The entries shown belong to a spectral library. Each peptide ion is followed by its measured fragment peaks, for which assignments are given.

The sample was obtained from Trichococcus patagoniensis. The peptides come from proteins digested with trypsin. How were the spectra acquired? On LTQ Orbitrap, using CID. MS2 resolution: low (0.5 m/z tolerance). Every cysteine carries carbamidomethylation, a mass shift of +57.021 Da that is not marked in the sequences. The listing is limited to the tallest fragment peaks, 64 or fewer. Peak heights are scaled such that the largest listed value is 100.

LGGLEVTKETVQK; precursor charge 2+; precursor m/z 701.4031
Mz 227.82 height 10, Mz 242.29 height 11, Mz 257.19 height 12, Mz 258.31 height 7, Mz 299.90 height 8, Mz 309.79 height 10
Mz 311.44 height 15, Mz 313.13 height 14 label a4, Mz 410.69 height 8, Mz 426.88 height 7, Mz 438.15 height 9, Mz 441.03 height 11
Mz 442.03 height 7, Mz 451.98 height 13, Mz 456.03 height 11, Mz 466.62 height 17 label y8^2+, Mz 470.05 height 12 label b5, Mz 475.21 height 18 label y4
Mz 522.16 height 8, Mz 523.99 height 17, Mz 531.31 height 14 label y9^2+, Mz 540.98 height 22, Mz 569.23 height 19 label b6, Mz 574.31 height 8
Mz 586.36 height 7, Mz 587.55 height 26, Mz 595.88 height 8, Mz 604.19 height 20 label y5, Mz 608.39 height 13, Mz 616.03 height 30
Mz 616.70 height 10, Mz 642.53 height 13, Mz 644.74 height 64 label y12^2+, Mz 652.06 height 25, Mz 669.07 height 7, Mz 670.36 height 10 label b7
Mz 673.74 height 9, Mz 683.30 height 25, Mz 684.31 height 7, Mz 685.95 height 10, Mz 687.15 height 10, Mz 689.01 height 7
Mz 689.66 height 9, Mz 692.38 height 76 label precursor-18^2+, Mz 732.43 height 32 label y6, Mz 759.54 height 9, Mz 768.37 height 7, Mz 798.26 height 13 label b8
Mz 833.31 height 100 label y7, Mz 834.45 height 12 label y7 13C, Mz 858.28 height 7, Mz 910.59 height 8, Mz 927.37 height 24 label b9, Mz 932.24 height 84 label y8
Mz 933.58 height 9, Mz 1028.02 height 14, Mz 1043.55 height 11, Mz 1061.45 height 83 label y9, Mz 1062.67 height 8, Mz 1109.46 height 33 label b11-18
Mz 1110.56 height 8, Mz 1127.42 height 61 label b11, Mz 1254.89 height 15, Mz 1255.68 height 42 label b12
How sure: almost certain

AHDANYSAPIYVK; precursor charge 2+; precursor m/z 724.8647
Mz 209.23 height 8 label b2, Mz 228.12 height 2 label y2-18, Mz 246.12 height 3 label y2, Mz 306.23 height 7, Mz 323.99 height 7 label b3, Mz 324.68 height 6
Mz 395.07 height 7 label b4, Mz 409.19 height 3 label y3, Mz 464.10 height 3, Mz 492.03 height 14 label b5-17, Mz 509.21 height 4 label b5, Mz 522.00 height 2
Mz 572.86 height 3, Mz 585.23 height 3, Mz 593.98 height 5, Mz 619.04 height 15 label y5, Mz 620.16 height 3 label y5 13C, Mz 626.87 height 6
Mz 643.18 height 2, Mz 654.54 height 3, Mz 655.72 height 2, Mz 671.69 height 3, Mz 672.32 height 16 label b6 or y6-18, Mz 680.51 height 4
Mz 689.41 height 21 label y12^2+, Mz 690.39 height 13, Mz 691.44 height 3, Mz 692.74 height 3, Mz 694.56 height 7, Mz 695.48 height 3
Mz 698.27 height 4, Mz 698.94 height 3, Mz 702.25 height 2, Mz 707.53 height 100, Mz 716.08 height 25 label precursor-18^2+, Mz 716.89 height 10
Mz 741.59 height 2, Mz 759.19 height 5 label b7, Mz 777.34 height 32 label y7, Mz 778.37 height 3 label y7 13C, Mz 795.37 height 2, Mz 796.29 height 3
Mz 811.98 height 5, Mz 830.22 height 20 label b8, Mz 831.20 height 4 label b8 13C, Mz 922.16 height 3, Mz 940.29 height 18 label y8, Mz 941.29 height 7 label y8 13C
Mz 1040.34 height 13 label b10, Mz 1041.35 height 7 label b10 13C, Mz 1054.23 height 19 label y9, Mz 1055.16 height 12 label y9 13C, Mz 1124.92 height 6, Mz 1125.54 height 14 label y10
Mz 1126.47 height 13 label y10 13C, Mz 1185.28 height 4 label b11-18, Mz 1203.32 height 10 label b11, Mz 1204.34 height 5 label b11 13C, Mz 1223.25 height 8, Mz 1239.72 height 3
Mz 1240.35 height 64 label y11, Mz 1241.55 height 26, Mz 1286.30 height 3, Mz 1302.28 height 14 label b12
How sure: almost certain